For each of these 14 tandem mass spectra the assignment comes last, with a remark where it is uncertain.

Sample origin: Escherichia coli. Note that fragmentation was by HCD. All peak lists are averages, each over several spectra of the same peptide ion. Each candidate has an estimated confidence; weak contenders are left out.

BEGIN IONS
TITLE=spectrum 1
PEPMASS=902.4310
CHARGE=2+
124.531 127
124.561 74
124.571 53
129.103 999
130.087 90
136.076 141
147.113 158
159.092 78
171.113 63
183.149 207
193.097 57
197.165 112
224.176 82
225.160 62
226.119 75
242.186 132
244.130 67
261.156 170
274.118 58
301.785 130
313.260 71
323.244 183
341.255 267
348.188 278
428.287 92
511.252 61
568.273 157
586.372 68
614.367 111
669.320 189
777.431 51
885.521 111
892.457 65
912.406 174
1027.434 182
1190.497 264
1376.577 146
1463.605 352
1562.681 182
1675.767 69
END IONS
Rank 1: KLVSWYDNETGYSNK [near certain]
Intensity explained: 83%; Taxon: Escherichia coli
Peak annotations: 129.103 -> y1-18, 130.087 -> y1-17, 136.076 -> immonium Y, 147.113 -> y1, 159.092 -> immonium W, 224.176 -> b2-18, 225.160 -> b2-17, 242.186 -> b2, 244.130 -> y2-17, 261.156 -> y2, 274.118 -> int SW, 313.260 -> a3, 323.244 -> b3-18, 341.255 -> b3, 348.188 -> y3, 428.287 -> b4, 511.252 -> y4, 568.273 -> y5, 586.372 -> a5, 614.367 -> b5, 669.320 -> y6, 777.431 -> b6, 892.457 -> b7, 912.406 -> y8, 1027.434 -> y9, 1190.497 -> y10, 1376.577 -> y11, 1463.605 -> y12, 1562.681 -> y13, 1675.767 -> y14

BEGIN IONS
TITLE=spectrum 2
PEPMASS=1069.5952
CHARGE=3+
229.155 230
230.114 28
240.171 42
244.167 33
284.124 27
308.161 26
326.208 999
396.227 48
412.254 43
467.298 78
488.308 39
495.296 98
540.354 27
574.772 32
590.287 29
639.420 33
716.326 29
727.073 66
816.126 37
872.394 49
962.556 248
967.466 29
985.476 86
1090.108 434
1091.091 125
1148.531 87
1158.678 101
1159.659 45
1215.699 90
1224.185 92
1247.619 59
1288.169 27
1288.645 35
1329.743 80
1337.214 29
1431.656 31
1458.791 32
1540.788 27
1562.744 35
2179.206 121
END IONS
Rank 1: LAYGKAGVPGIPPN(deam)STLVFDVELLDVKPAPK [toss-up]
Peak annotations: 244.167 -> y2, 412.254 -> y4, 540.354 -> y5, 639.420 -> y6, 1224.185 -> y23^2

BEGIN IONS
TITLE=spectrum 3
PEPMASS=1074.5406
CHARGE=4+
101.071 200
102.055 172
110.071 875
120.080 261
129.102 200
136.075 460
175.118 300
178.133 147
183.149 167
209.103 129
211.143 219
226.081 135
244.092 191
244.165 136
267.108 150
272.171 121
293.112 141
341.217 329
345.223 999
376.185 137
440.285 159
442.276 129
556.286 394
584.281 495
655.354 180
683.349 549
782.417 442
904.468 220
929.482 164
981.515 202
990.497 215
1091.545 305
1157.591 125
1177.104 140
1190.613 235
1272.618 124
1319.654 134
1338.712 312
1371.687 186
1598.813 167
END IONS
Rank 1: LFDAHVVYEAEN(deam)ETPLLYIDRHLVHEVTSPQAFDGLR [very likely]
Intensity explained: 76%; Taxon: Escherichia coli
Peak annotations: 101.071 -> immonium Q, 102.055 -> immonium E, 110.071 -> immonium H, 120.080 -> immonium F, 136.075 -> immonium Y, 175.118 -> y1, 183.149 -> int PL-28, 209.103 -> int AH, 211.143 -> int PL, 267.108 -> int HE, 293.112 -> int YE, 345.223 -> y3, 376.185 -> b3, 556.286 -> a5, 584.281 -> b5, 655.354 -> a6, 683.349 -> b6, 782.417 -> b7, 981.515 -> y17^2, 990.497 -> y9, 1091.545 -> y10, 1177.104 -> y20^2, 1190.613 -> y11, 1319.654 -> y12, 1338.712 -> y23^2

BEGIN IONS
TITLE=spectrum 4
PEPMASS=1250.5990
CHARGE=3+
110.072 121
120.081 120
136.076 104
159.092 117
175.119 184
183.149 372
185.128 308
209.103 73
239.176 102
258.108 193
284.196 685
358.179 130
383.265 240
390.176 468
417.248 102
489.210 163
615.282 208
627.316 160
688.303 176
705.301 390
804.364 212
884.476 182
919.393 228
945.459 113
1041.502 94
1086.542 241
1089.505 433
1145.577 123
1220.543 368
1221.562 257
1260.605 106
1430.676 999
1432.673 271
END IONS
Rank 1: LAVVSTANQDSPLM(ox)GEAISGASGFPIMGLDVWEHAY [very likely]
Intensity explained: 78%; Taxon: Escherichia coli
Peak annotations: 110.072 -> immonium H, 120.081 -> immonium F, 136.076 -> immonium Y, 159.092 -> immonium W, 185.128 -> b2, 209.103 -> int HA, 258.108 -> int GEA, 284.196 -> b3, 358.179 -> int PLM(ox), 383.265 -> b4, 390.176 -> y3, 615.282 -> int PLM(ox)GEA, 627.316 -> int PIMGLD, 705.301 -> y5, 804.364 -> y6, 884.476 -> b9, 919.393 -> y7, 1086.542 -> b11, 1089.505 -> y9, 1220.543 -> y10, 1221.562 -> y10 isotope, 1430.676 -> y12

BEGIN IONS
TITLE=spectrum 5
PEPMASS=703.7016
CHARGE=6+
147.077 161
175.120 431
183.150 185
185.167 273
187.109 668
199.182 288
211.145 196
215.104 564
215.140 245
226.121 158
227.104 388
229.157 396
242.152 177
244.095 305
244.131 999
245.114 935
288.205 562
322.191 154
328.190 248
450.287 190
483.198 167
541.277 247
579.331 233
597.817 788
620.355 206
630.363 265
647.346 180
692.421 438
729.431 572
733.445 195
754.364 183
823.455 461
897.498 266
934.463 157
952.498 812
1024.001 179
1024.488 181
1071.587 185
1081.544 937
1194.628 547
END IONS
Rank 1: LLDLEHQNAVKLDQVEILVLDEADRMLDMGFIHDIR [toss-up]
Peak annotations: 175.120 -> y1, 199.182 -> a2, 288.205 -> y2, 1024.001 -> y17^2, 1024.488 -> y17^2 isotope

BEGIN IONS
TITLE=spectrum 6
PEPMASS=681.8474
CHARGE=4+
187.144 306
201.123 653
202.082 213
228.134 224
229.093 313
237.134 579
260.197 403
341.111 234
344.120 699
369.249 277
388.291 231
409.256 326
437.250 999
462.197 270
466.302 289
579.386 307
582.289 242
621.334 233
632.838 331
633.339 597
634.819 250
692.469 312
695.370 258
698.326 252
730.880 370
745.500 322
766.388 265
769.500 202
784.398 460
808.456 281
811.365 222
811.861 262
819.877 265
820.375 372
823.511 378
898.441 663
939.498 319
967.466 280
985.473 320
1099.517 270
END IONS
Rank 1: no confident match

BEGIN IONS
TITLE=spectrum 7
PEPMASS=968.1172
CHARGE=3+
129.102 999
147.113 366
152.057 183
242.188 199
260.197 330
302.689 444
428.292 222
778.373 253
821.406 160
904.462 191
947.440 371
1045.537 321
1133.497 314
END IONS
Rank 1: KLESTC(cam)GAVVHSGDNLTGEGDGDDEVIK [very likely]
Intensity explained: 72%
Peak annotations: 129.102 -> y1-18, 147.113 -> y1, 242.188 -> b2, 260.197 -> y2, 778.373 -> b15^2, 947.440 -> y9, 1045.537 -> b10, 1133.497 -> y11

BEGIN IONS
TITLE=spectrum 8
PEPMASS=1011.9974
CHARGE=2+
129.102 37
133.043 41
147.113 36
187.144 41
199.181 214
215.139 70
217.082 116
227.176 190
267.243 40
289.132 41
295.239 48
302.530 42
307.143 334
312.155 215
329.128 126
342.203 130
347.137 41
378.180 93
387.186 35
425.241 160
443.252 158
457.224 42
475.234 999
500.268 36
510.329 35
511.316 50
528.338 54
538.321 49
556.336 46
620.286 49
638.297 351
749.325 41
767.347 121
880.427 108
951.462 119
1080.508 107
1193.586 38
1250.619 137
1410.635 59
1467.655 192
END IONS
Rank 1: LLDTLGC(cam)GLEALEYPAC(cam)K [near certain]
Intensity explained: 89%; Taxon: Escherichia coli
Peak annotations: 129.102 -> y1-18, 133.043 -> immonium C(cam), 147.113 -> y1, 187.144 -> int TL-28, 199.181 -> a2, 215.139 -> int TL, 217.082 -> int DT, 227.176 -> b2, 289.132 -> y2-18, 307.143 -> y2, 329.128 -> int PAC(cam), 342.203 -> b3, 378.180 -> y3, 387.186 -> int DTLG, 425.241 -> b4-18, 443.252 -> b4, 457.224 -> y4-18, 475.234 -> y4, 528.338 -> a5, 538.321 -> b5-18, 556.336 -> b5, 638.297 -> y5, 749.325 -> y6-18, 767.347 -> y6, 880.427 -> y7, 951.462 -> y8, 1080.508 -> y9, 1193.586 -> y10, 1250.619 -> y11, 1410.635 -> y12, 1467.655 -> y13

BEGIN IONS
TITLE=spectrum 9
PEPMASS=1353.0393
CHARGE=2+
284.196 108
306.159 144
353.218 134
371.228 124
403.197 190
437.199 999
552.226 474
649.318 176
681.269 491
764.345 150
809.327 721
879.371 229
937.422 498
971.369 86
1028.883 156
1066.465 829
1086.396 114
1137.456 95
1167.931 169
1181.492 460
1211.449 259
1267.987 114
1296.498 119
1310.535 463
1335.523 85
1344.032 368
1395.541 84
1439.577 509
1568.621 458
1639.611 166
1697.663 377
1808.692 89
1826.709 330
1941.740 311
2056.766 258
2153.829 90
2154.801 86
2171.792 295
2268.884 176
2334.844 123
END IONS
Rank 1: LGLSYDDDEEEEEDEKQEDMMR [near certain]
Intensity explained: 96%; Taxon: Escherichia coli
Peak annotations: 284.196 -> b3, 306.159 -> y2, 353.218 -> b4-18, 371.228 -> b4, 437.199 -> y3, 552.226 -> y4, 649.318 -> b6, 681.269 -> y5, 764.345 -> b7, 809.327 -> y6, 879.371 -> b8, 937.422 -> y7, 971.369 -> y15^2, 1028.883 -> y16^2, 1066.465 -> y8, 1086.396 -> y17^2, 1137.456 -> b10, 1167.931 -> y18^2, 1181.492 -> y9, 1211.449 -> y19^2, 1267.987 -> y20^2, 1296.498 -> y21^2, 1310.535 -> y10, 1344.032 -> prec-18^2, 1395.541 -> b12, 1439.577 -> y11, 1568.621 -> y12, 1639.611 -> b14, 1697.663 -> y13, 1808.692 -> y14-18, 1826.709 -> y14, 1941.740 -> y15, 2056.766 -> y16, 2171.792 -> y17, 2268.884 -> b19, 2334.844 -> y18

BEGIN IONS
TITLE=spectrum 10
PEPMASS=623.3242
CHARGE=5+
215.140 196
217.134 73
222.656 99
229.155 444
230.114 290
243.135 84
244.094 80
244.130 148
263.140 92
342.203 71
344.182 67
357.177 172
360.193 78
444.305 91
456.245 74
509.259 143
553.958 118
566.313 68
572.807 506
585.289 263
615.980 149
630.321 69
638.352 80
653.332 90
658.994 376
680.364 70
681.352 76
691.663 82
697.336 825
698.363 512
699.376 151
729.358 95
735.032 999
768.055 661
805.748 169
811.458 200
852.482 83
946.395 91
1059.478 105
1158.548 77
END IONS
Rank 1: LDQVEILVLDEADRMLDMGFIHDIRR [near certain]
Intensity explained: 66%; Taxon: Escherichia coli
Peak annotations: 215.140 -> int EI-28, 222.656 -> y3^2, 243.135 -> int EI, 244.094 -> int DQ, 342.203 -> int VEI, 357.177 -> b3, 444.305 -> y3, 456.245 -> b4, 553.958 -> y13^3, 572.807 -> y9^2, 585.289 -> b5, 615.980 -> y15^3, 630.321 -> y10^2, 658.994 -> y16^3, 680.364 -> b6-18, 681.352 -> b6-17, 697.336 -> y17^3, 735.032 -> y18^3, 768.055 -> y19^3, 805.748 -> y20^3, 811.458 -> b7

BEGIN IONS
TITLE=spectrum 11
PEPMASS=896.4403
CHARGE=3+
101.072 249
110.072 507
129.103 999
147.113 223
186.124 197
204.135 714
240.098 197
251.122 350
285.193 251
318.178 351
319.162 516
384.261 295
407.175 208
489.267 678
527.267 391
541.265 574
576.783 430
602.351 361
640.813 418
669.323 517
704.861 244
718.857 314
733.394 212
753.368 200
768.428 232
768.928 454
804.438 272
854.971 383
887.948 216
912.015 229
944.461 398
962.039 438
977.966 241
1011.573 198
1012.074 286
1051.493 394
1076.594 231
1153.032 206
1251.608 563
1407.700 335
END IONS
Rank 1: KGVVAC(cam)SAGNHAQGVSLSC(cam)AMLGIDGK [near certain]
Intensity explained: 66%; Taxon: Escherichia coli
Peak annotations: 101.072 -> immonium Q, 110.072 -> immonium H, 129.103 -> y1-18, 147.113 -> y1, 186.124 -> b2, 204.135 -> y2, 285.193 -> b3, 319.162 -> y3, 384.261 -> b4, 489.267 -> y5, 541.265 -> b11^2, 576.783 -> b12^2, 602.351 -> y6, 640.813 -> b13^2, 669.323 -> b14^2, 718.857 -> b15^2, 733.394 -> y7, 753.368 -> b16-18^2, 944.461 -> b10, 977.966 -> b20^2, 1051.493 -> y10, 1251.608 -> y12, 1407.700 -> y14

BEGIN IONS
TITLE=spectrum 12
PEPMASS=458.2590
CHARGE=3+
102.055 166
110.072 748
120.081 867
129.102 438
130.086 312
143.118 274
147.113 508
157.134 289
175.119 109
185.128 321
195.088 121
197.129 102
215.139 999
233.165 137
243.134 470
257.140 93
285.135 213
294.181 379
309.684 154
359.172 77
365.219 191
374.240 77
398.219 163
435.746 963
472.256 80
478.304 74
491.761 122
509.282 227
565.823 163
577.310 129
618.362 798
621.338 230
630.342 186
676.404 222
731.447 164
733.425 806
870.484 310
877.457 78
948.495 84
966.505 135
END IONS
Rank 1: LELFHGPTLAFK [near certain]
Intensity explained: 80%; Taxon: Escherichia coli
Peak annotations: 102.055 -> immonium E, 110.072 -> immonium H, 120.081 -> immonium F, 129.102 -> y1-18, 130.086 -> y1-17, 147.113 -> y1, 157.134 -> int LA-28, 185.128 -> int LA, 195.088 -> int HG, 215.139 -> a2, 243.134 -> b2, 257.140 -> int FH-28, 285.135 -> int FH, 294.181 -> y2, 365.219 -> y3, 398.219 -> int LFH, 435.746 -> y8^2, 478.304 -> y4, 509.282 -> y9^2, 565.823 -> y10^2, 621.338 -> y11-18^2, 630.342 -> y11^2, 676.404 -> y6, 733.425 -> y7, 870.484 -> y8, 877.457 -> b8-18

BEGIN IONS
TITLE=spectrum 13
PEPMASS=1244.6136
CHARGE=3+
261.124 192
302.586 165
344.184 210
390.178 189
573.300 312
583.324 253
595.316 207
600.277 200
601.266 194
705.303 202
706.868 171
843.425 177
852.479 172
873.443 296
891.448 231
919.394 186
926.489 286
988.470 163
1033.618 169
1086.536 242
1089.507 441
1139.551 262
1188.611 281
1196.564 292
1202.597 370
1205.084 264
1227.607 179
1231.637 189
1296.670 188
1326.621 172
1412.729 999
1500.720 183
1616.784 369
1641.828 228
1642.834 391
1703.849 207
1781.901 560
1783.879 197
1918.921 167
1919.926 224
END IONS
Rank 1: LAVVSTANQDSPLM(ox)GEAISGASGFPILGLDVWEHAY [very likely]
Intensity explained: 42%
Peak annotations: 390.178 -> y3, 705.303 -> y5, 706.868 -> y12^2, 843.425 -> y15-18^2, 919.394 -> y7, 1086.536 -> b11, 1089.507 -> y9, 1202.597 -> y10, 1296.670 -> b13, 1412.729 -> y12, 1500.720 -> b15, 1616.784 -> y14, 1703.849 -> y15, 1918.921 -> y18, 1919.926 -> y18 isotope

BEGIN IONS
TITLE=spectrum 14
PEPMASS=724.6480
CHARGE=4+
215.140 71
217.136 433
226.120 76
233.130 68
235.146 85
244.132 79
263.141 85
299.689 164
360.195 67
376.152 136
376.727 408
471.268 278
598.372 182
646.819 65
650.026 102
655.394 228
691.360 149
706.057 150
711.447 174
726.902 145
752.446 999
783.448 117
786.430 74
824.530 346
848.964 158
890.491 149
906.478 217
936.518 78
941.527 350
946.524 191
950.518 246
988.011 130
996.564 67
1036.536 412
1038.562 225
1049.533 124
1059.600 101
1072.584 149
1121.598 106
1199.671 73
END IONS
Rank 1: KIGLELGLPYDMLYRHPFPGPGLGVR [very likely]
Intensity explained: 62%; Taxon: Escherichia coli
Peak annotations: 299.689 -> y6^2, 376.152 -> int PYD, 376.727 -> y8^2, 598.372 -> y6, 655.394 -> y7, 691.360 -> y18^3, 711.447 -> b7, 726.902 -> y13^2, 752.446 -> y8, 783.448 -> y14^2, 824.530 -> b8, 848.964 -> y15^2, 906.478 -> y16^2, 950.518 -> b16^2, 988.011 -> y17^2, 996.564 -> y10, 1036.536 -> y18^2, 1072.584 -> b18^2, 1121.598 -> y20^2, 1199.671 -> b11